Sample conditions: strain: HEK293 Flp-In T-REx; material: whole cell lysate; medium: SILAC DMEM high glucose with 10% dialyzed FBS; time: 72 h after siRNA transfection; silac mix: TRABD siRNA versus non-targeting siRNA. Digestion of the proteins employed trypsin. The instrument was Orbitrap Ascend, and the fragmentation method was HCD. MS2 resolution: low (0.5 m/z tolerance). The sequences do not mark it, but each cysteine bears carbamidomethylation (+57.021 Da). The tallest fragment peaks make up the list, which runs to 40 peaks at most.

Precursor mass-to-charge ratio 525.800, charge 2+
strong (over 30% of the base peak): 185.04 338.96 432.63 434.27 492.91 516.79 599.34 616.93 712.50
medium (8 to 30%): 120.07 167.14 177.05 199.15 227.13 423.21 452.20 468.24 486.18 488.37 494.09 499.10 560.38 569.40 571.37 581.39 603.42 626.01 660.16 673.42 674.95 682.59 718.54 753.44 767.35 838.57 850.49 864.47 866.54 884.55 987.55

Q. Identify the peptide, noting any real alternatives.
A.
  R(+10)GDFIPGLR(+10)	0.99

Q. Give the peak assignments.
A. imm F 120.07 | y1-H2O 167.14 | y1 185.04 | y4++ 227.13 | y4 452.20 | b4-H2O 468.24 | b4 486.18 | precursor-H2O++ 516.79 | a5 571.37 | b5-H2O 581.39 | b5 599.34 | y6 712.50 | b7 753.44 | b8 866.54 | y8 884.55

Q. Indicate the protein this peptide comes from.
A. Pyruvate dehydrogenase E1 component subunit alpha, somatic form, mitochondrial (PDHA1, P08559), residues 245 to 253.